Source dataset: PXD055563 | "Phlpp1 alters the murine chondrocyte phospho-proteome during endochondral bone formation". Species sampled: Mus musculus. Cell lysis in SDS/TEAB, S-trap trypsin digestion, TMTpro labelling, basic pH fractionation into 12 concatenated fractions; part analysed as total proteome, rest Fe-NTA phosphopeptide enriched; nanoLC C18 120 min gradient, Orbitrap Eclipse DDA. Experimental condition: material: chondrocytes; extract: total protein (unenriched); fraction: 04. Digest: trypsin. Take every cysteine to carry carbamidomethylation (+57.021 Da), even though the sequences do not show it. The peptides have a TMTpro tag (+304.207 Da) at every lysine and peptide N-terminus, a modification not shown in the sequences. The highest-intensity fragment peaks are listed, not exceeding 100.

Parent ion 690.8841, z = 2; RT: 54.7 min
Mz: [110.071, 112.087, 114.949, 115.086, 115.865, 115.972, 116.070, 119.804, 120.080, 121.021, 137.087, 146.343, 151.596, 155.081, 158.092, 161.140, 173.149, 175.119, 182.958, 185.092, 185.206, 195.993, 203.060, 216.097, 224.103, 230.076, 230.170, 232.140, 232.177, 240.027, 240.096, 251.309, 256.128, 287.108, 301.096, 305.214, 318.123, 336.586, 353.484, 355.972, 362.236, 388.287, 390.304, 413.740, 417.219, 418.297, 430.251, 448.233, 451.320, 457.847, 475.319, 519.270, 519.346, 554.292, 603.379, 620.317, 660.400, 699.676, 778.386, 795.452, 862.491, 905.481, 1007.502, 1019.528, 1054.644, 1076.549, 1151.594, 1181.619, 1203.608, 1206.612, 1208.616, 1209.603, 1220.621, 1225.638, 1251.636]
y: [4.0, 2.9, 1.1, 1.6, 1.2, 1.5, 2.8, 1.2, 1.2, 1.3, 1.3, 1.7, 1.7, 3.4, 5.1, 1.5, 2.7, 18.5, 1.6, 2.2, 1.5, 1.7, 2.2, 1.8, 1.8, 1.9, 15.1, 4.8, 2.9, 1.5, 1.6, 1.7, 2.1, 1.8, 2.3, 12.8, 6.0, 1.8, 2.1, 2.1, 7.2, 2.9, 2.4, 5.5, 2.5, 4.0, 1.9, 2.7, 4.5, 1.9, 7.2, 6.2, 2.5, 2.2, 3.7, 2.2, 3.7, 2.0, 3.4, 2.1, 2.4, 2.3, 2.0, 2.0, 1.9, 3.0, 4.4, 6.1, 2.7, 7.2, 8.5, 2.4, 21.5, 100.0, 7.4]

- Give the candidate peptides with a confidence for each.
  GLQGTTALCR 99%

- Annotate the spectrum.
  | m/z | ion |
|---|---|
| 112.087 | immonium R-NH3 |
| 158.092 | y1-NH3 |
| 175.119 | y1 |
| 305.214 | intact tag |
| 318.123 | y2-NH3 |
| 362.236 | b1 |
| 448.233 | y3 |
| 475.319 | b2 |
| 519.270 | y4 |
| 603.379 | b3 |
| 620.317 | y5 |
| 660.400 | b4 |
| 778.386 | y7 |
| 862.491 | b6 |
| 1019.528 | y9 |

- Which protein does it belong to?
  Methyltransferase HEMK2 (Hemk2, Q6SKR2), residues 190 to 199 (not unique: other genes encoding it, 1).

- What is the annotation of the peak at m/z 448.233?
  m/z: 448.233 | Ion: y3 | Description: the last 3 residues (LCR), charge 1+

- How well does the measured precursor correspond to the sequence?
  Computed m/z 690.8831, giving +1.5 ppm error.

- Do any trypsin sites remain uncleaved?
  Zero.